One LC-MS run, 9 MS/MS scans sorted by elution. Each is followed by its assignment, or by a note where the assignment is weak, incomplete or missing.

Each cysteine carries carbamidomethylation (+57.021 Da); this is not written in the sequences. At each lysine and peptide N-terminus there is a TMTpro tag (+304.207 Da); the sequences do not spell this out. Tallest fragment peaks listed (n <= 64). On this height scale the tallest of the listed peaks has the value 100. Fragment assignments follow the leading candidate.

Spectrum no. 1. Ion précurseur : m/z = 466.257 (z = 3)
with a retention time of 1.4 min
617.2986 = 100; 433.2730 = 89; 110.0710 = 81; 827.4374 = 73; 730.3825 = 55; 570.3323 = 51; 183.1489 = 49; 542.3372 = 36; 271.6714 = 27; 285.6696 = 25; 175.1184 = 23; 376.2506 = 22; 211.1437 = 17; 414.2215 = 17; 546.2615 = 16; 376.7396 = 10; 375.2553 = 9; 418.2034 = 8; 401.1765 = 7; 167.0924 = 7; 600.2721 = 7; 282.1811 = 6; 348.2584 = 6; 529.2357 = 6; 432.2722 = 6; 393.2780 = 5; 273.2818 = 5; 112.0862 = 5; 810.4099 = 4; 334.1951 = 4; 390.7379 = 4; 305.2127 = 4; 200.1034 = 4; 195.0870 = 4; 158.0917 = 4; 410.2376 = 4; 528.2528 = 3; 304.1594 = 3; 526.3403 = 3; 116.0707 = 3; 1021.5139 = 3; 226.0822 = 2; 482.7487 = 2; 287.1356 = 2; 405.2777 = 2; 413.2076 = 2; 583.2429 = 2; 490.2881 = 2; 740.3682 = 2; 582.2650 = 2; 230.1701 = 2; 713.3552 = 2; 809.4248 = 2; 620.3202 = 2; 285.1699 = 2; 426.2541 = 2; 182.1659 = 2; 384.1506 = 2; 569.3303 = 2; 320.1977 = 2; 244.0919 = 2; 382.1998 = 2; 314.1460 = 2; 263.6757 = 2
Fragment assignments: nothing assigned
Interpretation: no confident match
Measured neutral mass: 1395.749 Da

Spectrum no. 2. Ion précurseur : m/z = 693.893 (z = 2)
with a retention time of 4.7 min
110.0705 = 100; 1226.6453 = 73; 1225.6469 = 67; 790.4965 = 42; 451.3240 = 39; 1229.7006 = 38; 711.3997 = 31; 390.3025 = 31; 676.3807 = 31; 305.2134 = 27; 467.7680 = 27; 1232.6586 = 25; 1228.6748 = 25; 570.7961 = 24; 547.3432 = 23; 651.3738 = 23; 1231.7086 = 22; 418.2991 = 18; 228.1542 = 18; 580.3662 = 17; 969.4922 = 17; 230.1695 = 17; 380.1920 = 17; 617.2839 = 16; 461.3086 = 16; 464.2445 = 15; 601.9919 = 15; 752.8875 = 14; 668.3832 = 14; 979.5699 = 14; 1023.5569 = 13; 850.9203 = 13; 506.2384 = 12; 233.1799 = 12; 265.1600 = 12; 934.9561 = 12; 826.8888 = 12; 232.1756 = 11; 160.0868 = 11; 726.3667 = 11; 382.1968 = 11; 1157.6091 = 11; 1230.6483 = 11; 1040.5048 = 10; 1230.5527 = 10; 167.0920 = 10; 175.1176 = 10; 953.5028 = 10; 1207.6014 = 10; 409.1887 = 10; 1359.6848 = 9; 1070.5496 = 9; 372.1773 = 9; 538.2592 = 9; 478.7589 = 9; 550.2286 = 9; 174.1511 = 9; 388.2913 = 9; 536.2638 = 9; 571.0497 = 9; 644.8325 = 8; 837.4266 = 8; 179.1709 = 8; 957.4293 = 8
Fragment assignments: nothing assigned
Interpretation: no reliable match
Measured neutral mass: 1385.771 Da

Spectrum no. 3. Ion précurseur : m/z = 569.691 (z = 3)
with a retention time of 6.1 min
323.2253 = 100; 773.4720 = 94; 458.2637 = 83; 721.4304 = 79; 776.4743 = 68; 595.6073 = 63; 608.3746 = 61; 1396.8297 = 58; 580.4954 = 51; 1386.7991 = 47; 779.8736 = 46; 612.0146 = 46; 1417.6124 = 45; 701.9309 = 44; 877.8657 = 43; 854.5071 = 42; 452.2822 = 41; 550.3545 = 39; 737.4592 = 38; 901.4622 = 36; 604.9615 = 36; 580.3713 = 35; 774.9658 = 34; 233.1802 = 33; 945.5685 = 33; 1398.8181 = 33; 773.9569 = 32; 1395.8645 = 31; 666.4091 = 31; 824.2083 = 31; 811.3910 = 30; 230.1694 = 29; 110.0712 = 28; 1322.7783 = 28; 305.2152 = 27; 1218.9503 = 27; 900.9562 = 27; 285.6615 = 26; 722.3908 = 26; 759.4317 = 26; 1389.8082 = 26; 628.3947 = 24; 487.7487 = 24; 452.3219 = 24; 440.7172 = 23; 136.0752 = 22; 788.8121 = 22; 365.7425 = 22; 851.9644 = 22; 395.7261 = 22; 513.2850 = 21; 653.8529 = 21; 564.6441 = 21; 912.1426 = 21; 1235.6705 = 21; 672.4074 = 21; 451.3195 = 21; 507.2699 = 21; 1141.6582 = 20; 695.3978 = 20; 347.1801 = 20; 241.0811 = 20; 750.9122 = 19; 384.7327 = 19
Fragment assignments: 305.2152 whole tag | 451.3195 y(1) | 452.2822 b(1) | 550.3545 y(4)^2+ | 580.3713 y(2) | 608.3746 b(3) | 628.3947 y(6)^2+ | 695.3978 b(4)
Interpretation: FGVSKEK (70%); or none of these (30%)
Measured neutral mass: 1706.051 Da

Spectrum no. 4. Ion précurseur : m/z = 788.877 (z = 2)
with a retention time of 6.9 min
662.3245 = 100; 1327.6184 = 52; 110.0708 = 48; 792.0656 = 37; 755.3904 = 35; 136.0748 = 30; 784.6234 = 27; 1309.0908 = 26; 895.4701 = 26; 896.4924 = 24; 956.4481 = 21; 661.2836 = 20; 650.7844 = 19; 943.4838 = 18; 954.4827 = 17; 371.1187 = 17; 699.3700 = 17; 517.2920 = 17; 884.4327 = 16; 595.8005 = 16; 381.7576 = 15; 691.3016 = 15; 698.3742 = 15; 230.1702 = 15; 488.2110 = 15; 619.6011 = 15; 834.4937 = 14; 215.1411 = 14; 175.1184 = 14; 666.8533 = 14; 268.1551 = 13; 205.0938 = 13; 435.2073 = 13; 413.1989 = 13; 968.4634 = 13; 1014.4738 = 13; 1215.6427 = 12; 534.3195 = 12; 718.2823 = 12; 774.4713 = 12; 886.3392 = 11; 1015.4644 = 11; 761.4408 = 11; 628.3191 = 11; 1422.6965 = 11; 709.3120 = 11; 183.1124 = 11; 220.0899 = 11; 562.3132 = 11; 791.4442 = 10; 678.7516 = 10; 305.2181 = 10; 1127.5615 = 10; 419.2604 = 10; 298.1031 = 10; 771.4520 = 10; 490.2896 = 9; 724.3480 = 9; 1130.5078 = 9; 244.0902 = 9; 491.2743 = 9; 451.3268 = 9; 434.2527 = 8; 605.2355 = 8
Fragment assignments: nothing assigned
Interpretation: no reliable match
Measured neutral mass: 1575.739 Da

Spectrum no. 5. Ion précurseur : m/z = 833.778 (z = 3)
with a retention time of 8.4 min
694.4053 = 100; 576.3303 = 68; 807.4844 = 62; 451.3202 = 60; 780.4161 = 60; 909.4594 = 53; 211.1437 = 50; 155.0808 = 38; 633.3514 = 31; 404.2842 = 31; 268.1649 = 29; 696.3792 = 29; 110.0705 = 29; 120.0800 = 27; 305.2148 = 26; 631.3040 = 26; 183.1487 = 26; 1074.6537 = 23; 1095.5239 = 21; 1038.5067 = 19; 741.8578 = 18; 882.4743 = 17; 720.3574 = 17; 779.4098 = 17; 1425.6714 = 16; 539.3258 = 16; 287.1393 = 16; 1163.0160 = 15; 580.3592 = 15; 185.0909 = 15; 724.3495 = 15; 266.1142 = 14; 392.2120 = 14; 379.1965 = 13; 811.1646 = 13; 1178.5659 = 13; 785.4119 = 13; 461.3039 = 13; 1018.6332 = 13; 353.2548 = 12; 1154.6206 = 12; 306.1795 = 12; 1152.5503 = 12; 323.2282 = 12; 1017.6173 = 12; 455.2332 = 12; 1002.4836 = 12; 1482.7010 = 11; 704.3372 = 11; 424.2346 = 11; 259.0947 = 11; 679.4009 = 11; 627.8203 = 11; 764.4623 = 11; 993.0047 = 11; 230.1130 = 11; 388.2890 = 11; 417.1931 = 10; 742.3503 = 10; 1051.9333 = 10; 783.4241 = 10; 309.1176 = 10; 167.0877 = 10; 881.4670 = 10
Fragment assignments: nothing assigned
Interpretation: unassigned
Measured neutral mass: 2498.312 Da

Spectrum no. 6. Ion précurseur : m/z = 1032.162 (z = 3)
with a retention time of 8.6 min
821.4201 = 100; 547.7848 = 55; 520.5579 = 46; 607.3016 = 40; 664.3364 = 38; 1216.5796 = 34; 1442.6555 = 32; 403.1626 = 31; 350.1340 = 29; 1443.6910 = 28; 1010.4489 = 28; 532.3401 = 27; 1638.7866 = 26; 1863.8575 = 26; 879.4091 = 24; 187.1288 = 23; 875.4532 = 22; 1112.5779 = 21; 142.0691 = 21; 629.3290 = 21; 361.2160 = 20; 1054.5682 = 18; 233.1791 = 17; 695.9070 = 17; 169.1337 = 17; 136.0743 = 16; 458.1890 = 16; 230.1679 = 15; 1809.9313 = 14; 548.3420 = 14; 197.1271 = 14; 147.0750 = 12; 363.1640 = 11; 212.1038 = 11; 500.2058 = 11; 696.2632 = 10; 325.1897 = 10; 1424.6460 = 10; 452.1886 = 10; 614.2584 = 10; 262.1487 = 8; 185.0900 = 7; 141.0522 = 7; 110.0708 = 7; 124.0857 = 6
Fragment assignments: nothing assigned
Interpretation: no reliable match
Measured neutral mass: 3093.464 Da

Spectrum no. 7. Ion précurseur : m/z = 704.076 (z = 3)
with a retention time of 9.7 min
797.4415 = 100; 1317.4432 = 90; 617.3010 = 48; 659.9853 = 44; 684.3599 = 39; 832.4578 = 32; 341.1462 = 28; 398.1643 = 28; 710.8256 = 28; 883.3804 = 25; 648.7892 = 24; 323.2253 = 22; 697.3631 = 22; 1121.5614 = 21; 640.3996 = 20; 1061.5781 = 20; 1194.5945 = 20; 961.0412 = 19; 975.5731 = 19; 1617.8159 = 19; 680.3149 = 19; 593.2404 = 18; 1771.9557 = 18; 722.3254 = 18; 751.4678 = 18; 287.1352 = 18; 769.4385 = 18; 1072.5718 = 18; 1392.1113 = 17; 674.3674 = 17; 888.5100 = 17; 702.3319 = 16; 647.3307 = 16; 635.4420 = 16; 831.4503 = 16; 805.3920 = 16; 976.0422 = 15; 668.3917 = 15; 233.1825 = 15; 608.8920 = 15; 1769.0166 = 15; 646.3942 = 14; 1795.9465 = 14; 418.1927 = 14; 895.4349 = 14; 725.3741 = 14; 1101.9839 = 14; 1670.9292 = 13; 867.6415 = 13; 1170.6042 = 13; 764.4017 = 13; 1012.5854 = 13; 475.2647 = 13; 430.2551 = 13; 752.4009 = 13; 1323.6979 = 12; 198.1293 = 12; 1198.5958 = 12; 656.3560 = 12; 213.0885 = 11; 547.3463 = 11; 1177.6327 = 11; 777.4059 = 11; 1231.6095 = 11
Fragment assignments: nothing assigned
Interpretation: no peptide assigned
Measured neutral mass: 2109.206 Da

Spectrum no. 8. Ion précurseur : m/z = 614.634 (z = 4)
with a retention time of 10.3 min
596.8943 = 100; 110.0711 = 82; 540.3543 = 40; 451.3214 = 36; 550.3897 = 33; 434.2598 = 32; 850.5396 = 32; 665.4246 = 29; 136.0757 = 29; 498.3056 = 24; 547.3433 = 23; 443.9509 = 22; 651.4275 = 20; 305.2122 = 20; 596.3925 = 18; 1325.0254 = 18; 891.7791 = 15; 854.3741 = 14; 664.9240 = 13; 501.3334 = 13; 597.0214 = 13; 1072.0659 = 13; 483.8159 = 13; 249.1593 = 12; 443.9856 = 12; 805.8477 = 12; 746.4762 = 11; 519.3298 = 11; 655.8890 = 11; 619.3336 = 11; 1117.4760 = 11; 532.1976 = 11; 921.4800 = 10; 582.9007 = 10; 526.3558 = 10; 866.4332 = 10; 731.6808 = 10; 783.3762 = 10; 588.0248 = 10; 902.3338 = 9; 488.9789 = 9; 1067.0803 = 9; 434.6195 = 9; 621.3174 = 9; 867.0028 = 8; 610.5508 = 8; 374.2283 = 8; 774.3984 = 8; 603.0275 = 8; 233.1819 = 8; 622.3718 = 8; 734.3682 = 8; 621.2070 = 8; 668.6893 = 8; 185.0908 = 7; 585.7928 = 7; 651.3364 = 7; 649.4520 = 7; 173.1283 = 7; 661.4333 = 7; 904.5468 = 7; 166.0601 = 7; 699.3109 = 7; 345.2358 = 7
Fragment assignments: 110.0711 Imm-H | 136.0757 Imm-Y | 305.2122 whole tag | 443.9509 b(6)^3+ | 451.3214 y(1) | 483.8159 b(3)^2+ | 498.3056 b(7)^3+ | 540.3543 b(4)^2+ | 550.3897 y(2) | 596.8943 b(5)^2+ | 603.0275 b(10)^3+ | 649.4520 y(3) | 665.4246 b(6)^2+ | 746.4762 y(4)-NH3 | 850.5396 y(5)
Interpretation: KQTLLHYISNVVK (95%)
Measured neutral mass: 2454.507 Da
Order not fixed by the main ion series: K1-T3, S9-N10

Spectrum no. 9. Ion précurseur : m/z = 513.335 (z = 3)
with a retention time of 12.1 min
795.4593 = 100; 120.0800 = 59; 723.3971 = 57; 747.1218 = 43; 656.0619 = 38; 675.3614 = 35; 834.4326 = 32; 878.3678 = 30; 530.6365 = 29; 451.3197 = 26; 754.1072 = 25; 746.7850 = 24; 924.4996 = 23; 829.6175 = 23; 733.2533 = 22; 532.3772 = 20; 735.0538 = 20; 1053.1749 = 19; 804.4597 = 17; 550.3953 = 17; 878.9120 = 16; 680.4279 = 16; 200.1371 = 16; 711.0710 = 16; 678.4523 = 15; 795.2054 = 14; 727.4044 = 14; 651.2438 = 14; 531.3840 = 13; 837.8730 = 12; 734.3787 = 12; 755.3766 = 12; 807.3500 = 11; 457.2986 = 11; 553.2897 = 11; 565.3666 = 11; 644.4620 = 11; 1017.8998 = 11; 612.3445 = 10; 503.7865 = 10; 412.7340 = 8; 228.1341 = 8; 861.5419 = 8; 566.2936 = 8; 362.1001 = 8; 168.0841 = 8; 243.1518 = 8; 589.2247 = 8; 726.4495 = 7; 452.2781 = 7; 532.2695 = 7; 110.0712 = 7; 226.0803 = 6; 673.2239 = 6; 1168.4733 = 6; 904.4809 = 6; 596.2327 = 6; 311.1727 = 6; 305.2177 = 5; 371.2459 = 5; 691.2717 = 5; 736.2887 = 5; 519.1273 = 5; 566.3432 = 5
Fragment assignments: nothing assigned
Interpretation: no peptide assigned
Measured neutral mass: 1536.983 Da

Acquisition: Source species: Homo sapiens. Protein cleavage by trypsin. Note that the data were acquired on Orbitrap Astral with HCD fragmentation.